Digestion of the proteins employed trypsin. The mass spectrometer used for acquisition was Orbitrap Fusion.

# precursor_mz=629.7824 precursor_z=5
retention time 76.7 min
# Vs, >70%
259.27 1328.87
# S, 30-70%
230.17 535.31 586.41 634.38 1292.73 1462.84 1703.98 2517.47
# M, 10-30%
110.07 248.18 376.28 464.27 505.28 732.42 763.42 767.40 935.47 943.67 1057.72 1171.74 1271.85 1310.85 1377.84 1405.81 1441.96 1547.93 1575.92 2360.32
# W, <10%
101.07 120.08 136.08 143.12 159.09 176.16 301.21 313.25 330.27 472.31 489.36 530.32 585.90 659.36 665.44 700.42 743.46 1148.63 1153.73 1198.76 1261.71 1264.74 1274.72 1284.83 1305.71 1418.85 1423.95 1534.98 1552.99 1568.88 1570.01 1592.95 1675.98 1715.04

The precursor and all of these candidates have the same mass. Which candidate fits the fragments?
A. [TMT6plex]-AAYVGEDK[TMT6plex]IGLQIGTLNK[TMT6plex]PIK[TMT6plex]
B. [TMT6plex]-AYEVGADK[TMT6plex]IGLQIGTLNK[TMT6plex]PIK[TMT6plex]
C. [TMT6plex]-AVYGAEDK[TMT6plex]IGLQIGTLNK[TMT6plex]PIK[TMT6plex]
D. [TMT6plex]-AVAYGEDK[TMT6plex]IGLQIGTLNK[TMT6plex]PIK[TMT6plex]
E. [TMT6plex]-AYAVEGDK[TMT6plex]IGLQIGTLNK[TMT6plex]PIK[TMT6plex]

E, [TMT6plex]-AYAVEGDK[TMT6plex]IGLQIGTLNK[TMT6plex]PIK[TMT6plex]. Matched b and y ions: 19 for A, 19 for B, 17 for C, 18 for D and 21 for E.

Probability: 0.90
What each peak is: 376.28: y1, 489.36: y2, 586.41: y3, 943.67: y4, 1057.72: y5, 585.90: y6²⁺, 1271.85: y7, 1328.87: y8, 1441.96: y9, 1570.01: y10, 301.21: b1, 464.27: b2, 535.31: b3, 634.38: b4, 763.42: b5, 935.47: b7, 1292.73: b8, 1405.81: b9, 1462.84: b10, 1575.92: b11, 1703.98: b12, 1310.85: y8-H2O, 1423.95: y9-H2O, 1552.99: y10-NH3, 1274.72: b8-H2O, 1264.74: a8, 1547.93: a11, 1675.98: a12, 472.31: internal-NK[TMT6plex], 530.32: internal-GDK[TMT6plex], 659.36: internal-EGDK[TMT6plex], 101.07: imm(Q), 136.08: imm(Y), 230.17: intact tag